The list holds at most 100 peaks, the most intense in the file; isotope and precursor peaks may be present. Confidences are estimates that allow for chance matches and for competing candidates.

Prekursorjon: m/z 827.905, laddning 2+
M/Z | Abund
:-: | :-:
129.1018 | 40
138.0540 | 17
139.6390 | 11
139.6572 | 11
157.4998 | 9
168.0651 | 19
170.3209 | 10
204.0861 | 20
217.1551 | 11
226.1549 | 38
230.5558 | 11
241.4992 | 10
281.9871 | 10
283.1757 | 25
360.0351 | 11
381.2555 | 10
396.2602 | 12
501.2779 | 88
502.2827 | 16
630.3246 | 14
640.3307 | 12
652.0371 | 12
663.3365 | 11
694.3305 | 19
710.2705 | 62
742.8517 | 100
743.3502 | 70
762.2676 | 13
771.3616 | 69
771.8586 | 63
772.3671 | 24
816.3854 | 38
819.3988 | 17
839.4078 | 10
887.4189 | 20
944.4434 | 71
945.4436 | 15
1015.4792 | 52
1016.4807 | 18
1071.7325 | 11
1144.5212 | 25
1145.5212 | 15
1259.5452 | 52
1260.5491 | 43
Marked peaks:
501.2779 → y5
630.3246 → y6
816.3854 → y8
887.4189 → y9
944.4434 → y10
1015.4792 → y11
1144.5212 → y12
1259.5452 → y13
694.3305 → y14²⁺
742.8517 → y15²⁺
771.3616 → y16²⁺
396.2602 → b4
640.3307 → b6
819.3988 → precursor-NH3²⁺
226.1549 → internal PK
283.1757 → internal GPK
502.2827 → y5 isotope
743.3502 → y15²⁺ isotope
771.8586 → y16²⁺ isotope
772.3671 → y16²⁺ 2nd isotope
945.4436 → y10 isotope
1016.4807 → y11 isotope
1145.5212 → y12 isotope
1260.5491 → y13 isotope
Leading candidate: IGPKDEAGAGEEPATGR (99%)
Mods: none; Elemental formula: C68H111N21O27; Theoretical neutral mass: 1653.7958 Da; Share of listed intensity explained: 74%; Cleavages seen: 11 of 16; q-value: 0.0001; From protein: glycine--tRNA ligase (TGGT1_256990, S7UYX0); Species: Toxoplasma gondii

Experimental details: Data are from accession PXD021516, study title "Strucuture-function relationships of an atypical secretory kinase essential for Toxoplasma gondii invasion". The sample was prepared from Toxoplasma gondii GT1. Protease used: trypsin. Spectrometer: Q Exactive Plus.